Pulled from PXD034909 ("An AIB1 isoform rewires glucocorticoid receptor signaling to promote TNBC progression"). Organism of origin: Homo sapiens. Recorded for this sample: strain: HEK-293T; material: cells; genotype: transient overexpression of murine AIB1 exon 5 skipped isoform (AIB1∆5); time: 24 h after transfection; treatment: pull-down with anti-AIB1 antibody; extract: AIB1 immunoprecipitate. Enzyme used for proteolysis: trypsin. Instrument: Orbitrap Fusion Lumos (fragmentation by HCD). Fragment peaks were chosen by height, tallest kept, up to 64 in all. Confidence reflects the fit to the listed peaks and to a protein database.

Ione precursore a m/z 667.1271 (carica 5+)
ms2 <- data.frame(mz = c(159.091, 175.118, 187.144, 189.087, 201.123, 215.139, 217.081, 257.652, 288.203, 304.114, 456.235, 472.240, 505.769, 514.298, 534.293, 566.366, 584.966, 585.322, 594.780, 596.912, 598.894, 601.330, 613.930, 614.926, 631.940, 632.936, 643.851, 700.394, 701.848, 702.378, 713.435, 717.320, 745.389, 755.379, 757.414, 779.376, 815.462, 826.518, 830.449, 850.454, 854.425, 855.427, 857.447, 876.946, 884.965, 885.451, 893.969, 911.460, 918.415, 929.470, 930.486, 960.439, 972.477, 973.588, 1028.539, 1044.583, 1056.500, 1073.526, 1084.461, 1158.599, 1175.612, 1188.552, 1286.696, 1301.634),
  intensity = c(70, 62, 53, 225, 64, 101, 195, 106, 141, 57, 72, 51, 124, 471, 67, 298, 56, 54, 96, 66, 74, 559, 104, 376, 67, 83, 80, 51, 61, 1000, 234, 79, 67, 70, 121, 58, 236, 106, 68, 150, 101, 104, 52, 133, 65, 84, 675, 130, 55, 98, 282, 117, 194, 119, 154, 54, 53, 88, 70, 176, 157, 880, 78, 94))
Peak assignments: y7 at 830.449; y9 at 1044.583; y10 at 1175.612; y15²⁺ at 876.946; y15³⁺ at 584.966; y18²⁺ at 1056.500; y24³⁺ at 929.470; y10-NH3 at 1158.599; y13-H2O²⁺ at 755.379
Best hit: DSNQTPHLLLTEDDPQSQHMTLSQAFHLK (low, 60%) / other (low, 40%)